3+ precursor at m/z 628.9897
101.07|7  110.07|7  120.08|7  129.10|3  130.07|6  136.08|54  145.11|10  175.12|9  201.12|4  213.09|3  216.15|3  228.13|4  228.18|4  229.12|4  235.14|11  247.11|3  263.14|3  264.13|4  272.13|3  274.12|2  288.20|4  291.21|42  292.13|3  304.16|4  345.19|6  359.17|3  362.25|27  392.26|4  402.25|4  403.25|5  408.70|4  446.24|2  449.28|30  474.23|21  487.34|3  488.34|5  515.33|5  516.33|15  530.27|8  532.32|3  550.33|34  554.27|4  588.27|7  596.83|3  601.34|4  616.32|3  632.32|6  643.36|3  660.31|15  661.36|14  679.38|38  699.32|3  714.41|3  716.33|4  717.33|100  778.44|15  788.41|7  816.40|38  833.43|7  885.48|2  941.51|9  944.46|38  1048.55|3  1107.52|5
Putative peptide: [iTRAQ4plex]-AEEWGVQYVETSAK[iTRAQ4plex], high, 99%
Elemental formula: C79[13C]6H129N19[15N]2O27 | Calculated monoisotopic mass: 1883.9509 Da | Cleavages seen: 13 of 13 | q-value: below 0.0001 | Residues the ladder does not order: none
Fragment matches:
| m/z | ion |
|---|---|
| 101.07 | imm(Q) |
| 136.08 | imm(Y) |
| 145.11 | intact tag |
| 201.12 | int(VE-CO) |
| 216.15 | b1 |
| 228.13 | int(VQ) |
| 229.12 | int(VE) |
| 235.14 | int(YV-CO) |
| 263.14 | int(YV) |
| 264.13 | int(QY-CO) |
| 291.21 | y1 |
| 292.13 | int(QY) |
| 345.19 | b2 |
| 362.25 | y2 |
| 446.24 | a3 |
| 449.28 | y3 |
| 474.23 | b3 |
| 532.32 | y4-H2O |
| 550.33 | y4 |
| 632.32 | a4 |
| 660.31 | b4 |
| 661.36 | y5-H2O |
| 679.38 | y5 |
| 699.32 | b5-H2O |
| 717.33 | b5 |
| 778.44 | y6 |
| 788.41 | a6 |
| 816.40 | b6 |
| 941.51 | y7 |
| 944.46 | b7 |
| 1107.52 | b8 |

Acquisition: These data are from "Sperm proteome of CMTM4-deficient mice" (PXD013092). Sample origin: Mus musculus. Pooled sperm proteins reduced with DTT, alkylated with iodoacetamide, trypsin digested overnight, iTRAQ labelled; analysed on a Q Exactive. Experimental condition: material: sperm; itraq mix: Cmtm4 knockout and wild type. Protein digestion was performed with trypsin. The spectra were recorded on Q Exactive.